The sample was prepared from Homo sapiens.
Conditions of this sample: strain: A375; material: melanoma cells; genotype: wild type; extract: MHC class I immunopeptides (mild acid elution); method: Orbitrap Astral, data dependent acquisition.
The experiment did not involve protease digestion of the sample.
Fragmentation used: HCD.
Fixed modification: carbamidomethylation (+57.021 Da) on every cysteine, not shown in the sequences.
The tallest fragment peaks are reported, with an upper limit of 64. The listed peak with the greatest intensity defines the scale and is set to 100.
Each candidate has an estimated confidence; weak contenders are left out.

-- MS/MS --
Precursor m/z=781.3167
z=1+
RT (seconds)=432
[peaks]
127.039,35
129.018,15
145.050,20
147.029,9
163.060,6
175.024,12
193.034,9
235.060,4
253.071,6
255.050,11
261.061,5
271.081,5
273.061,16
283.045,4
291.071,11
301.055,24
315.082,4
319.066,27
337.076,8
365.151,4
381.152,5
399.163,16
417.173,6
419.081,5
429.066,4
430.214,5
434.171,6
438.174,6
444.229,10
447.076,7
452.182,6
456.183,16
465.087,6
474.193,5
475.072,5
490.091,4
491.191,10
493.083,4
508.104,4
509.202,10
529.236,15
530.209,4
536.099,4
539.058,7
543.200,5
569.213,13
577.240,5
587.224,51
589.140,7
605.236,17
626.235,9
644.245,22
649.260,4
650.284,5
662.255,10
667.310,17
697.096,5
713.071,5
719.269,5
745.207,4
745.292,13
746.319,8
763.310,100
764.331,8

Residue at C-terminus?
That is threonine (T).

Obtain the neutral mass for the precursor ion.
Multiplying (m/z − 1.00728) by 1 gives a neutral mass of 780.309 Da.

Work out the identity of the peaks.
- y4, 365.151
- b6-H2O, 399.163
- b6, 417.173
- y5-H2O, 434.171
- y5, 452.182
- b7-H2O, 456.183
- b7, 474.193
- y6-H2O, 491.191
- y6, 509.202
- a8, 577.240
- b8-H2O, 587.224
- b8, 605.236
- b9-H2O, 644.245
- y8-H2O, 649.260
- b9, 662.255
- p-H2O, 763.310

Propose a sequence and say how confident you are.
GGGTGSGMGT 0.99

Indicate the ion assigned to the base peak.
m/z 763.310 is identified as p-H2O, representing the whole peptide after loss of water.

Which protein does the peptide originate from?
Tubulin beta-3 chain (TUBB3, Q13509), residues 140 to 149 (other genes whose proteins hold it: 9).

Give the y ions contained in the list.
y4, y5 and y6.

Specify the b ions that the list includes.
b6, b7, b8 and b9.